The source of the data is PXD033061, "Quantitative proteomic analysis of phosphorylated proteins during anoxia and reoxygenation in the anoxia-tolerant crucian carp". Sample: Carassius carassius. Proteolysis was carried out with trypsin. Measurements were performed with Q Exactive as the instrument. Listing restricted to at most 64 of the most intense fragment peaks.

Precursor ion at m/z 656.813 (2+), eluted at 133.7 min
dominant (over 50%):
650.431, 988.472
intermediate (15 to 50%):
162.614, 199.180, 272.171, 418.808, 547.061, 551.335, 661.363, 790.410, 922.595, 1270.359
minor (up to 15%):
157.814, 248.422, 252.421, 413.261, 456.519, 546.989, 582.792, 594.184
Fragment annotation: {"199.180": "a2", "272.171": "y2", "661.363": "y5", "790.410": "y6", "988.472": "y8-H3PO4"}
Possible identities:
1. LLS(ph)EEEFLPR (fairly high)
Modifications: phosphorylation on S3 | Elemental formula: C56H90N13O21P | Monoisotopic mass: 1311.6112 Da